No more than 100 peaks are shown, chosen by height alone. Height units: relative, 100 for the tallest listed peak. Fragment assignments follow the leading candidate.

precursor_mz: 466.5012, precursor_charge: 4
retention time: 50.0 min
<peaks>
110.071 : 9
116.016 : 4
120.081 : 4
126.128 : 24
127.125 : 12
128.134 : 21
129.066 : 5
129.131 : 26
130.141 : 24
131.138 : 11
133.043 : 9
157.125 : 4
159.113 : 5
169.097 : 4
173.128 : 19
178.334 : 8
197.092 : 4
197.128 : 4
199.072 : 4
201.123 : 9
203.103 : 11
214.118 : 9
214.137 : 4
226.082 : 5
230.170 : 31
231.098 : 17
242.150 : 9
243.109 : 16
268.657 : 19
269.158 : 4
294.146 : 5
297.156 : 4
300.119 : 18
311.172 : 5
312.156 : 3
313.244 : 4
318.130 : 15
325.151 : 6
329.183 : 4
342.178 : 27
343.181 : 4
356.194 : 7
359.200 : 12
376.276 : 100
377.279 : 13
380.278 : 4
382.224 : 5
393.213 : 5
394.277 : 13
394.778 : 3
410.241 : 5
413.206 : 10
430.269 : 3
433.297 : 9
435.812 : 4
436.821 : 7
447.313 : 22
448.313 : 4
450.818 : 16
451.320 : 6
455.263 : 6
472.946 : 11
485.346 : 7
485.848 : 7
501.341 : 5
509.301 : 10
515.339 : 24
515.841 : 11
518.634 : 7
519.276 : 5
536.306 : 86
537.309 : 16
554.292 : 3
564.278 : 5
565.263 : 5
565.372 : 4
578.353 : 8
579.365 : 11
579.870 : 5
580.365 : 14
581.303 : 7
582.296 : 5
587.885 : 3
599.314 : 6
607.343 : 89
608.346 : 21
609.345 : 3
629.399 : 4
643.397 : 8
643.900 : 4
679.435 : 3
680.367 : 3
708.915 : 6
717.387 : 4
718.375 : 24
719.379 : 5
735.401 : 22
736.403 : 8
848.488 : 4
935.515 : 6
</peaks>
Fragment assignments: y1+ +K[TMT6plex] at 376.276 | y2+ +C[Carbamidomethyl] at 536.306 | y2++ at 268.657 | y3+ +A at 607.343 | y4+ +Q at 735.401 | y5+ +I at 848.488 | y6+ +S at 935.515 | b2+ +VN at 214.118 | b3+ +Q at 342.178 | b4+ +I at 455.263 | b6+ +GS at 599.314 | y2-NH3+ at 519.276 | y4-H2O+ at 717.387 | y4-NH3+ at 718.375 | b2-NH3+ at 197.092 | b3-NH3+ at 325.151 | b6-H2O+ at 581.303 | b7-H2O+ at 680.367 | int(VT-CO) at 173.128 | int(VT) at 201.123 | int(TE-CO) at 203.103 | int(TE) at 231.098 | int(QI) at 242.150 | int(NQ) at 243.109 | int(TES-H2O) at 300.119 | int(SIQ-H2O) at 311.172 | int(TES) at 318.130 | int(SIQ) at 329.183 | int(NQI) at 356.194 | C(cam) immonium at 133.043 | cleaved tag at 230.170 | reporter at 126.128 | reporter at 127.125 | reporter at 128.134 | reporter at 129.131 | reporter at 130.141 | reporter at 131.138 | y2++ isotope at 269.158 | b3+ isotope at 343.181 | y1+ isotope at 377.279 | y2+ isotope at 537.309 | y3+ isotope at 608.346 | y3+ 2nd isotope at 609.345 | y4-NH3+ isotope at 719.379 | y4+ isotope at 736.403
Top hit: VNQIGSVTESIQAC[Carbamidomethyl]K[TMT6plex]
Conf.: uncertain
Competing matches: VNQIGSVTESLQAC[Carbamidomethyl]K[TMT6plex] [uncertain]
Measured neutral mass: 1861.976 Da

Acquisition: Biological source: Homo sapiens. Conditions of this sample: material: cultured cells. The peptides come from proteins digested with trypsin. Which instrument and fragmentation? Orbitrap Fusion Lumos and HCD.